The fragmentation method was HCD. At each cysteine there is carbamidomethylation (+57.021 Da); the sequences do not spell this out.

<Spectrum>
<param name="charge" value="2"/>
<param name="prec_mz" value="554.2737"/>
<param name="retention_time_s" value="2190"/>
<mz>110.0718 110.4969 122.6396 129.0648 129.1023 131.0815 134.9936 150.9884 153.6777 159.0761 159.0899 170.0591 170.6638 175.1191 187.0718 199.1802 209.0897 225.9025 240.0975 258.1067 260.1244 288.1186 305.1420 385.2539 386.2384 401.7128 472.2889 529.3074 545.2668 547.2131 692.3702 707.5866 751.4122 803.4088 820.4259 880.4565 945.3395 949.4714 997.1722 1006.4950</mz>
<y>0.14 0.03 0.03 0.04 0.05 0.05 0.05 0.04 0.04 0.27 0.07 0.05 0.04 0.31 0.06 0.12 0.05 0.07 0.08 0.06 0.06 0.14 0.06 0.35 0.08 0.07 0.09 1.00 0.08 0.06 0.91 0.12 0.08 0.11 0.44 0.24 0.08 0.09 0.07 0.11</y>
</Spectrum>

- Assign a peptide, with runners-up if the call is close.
  TGEQYGSPIR
Match confidence: 0.99

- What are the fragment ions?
  175.1191 y1, 385.2539 y3, 472.2889 y4, 529.3074 y5, 692.3702 y6, 820.4259 y7, 949.4714 y8, 1006.4950 y9, 159.0761 b2, 288.1186 b3, 803.4088 y7-NH3, 401.7128 y7-H2O^2, 131.0815 a2, 260.1244 a3, 545.2668 prec-H2O^2, 187.0718 internal GE, 240.0975 internal EQ-H2O, 258.1067 internal EQ

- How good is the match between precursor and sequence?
  That is an error of -2.5 ppm, since the calculated m/z is 554.2751.

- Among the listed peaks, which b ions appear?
  b2 and b3.